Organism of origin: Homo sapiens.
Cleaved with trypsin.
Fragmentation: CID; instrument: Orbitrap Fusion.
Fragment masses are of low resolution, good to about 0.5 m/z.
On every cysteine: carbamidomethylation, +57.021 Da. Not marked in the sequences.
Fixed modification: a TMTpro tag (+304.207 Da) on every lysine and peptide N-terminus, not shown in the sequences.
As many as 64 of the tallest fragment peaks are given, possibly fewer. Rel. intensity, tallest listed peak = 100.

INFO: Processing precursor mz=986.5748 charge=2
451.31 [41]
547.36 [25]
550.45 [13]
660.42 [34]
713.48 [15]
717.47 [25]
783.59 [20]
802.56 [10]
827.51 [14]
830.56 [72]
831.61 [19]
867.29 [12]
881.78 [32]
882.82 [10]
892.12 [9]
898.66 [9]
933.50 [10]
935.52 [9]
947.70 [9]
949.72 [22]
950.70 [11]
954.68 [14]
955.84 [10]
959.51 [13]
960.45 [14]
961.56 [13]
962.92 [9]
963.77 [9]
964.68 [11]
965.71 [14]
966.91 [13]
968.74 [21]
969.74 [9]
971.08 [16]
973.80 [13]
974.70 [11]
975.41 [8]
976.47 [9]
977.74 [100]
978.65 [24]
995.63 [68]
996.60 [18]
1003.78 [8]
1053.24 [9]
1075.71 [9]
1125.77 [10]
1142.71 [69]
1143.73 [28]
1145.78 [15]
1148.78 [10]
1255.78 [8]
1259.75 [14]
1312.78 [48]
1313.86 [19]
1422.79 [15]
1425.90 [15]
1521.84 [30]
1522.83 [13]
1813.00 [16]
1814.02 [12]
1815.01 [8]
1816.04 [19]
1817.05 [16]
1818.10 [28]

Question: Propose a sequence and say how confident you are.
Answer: NQIGIFPANYVK
Reliability: 99%

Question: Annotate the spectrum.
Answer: 451.31 = y1, 547.36 = b2, 550.45 = y2, 660.42 = b3, 713.48 = y3, 717.47 = b4, 802.56 = a5, 827.51 = y4, 830.56 = b5, 831.61 = b5 M+1, 898.66 = y5, 959.51 = b6-H2O, 977.74 = precursor-H2O++, 995.63 = y6, 996.60 = y6 M+1, 1142.71 = y7, 1143.73 = y7 M+1, 1145.78 = b8, 1255.78 = y8, 1259.75 = b9, 1312.78 = y9, 1313.86 = y9 M+1, 1422.79 = b10, 1425.90 = y10, 1521.84 = b11, 1522.83 = b11 M+1

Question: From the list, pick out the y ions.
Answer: y1, y2, y3, y4, y5, y6, y7, y8, y9 and y10.

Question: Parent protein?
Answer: SH3 domain-containing protein 19 (SH3D19, Q5HYK7), residues 539 to 550.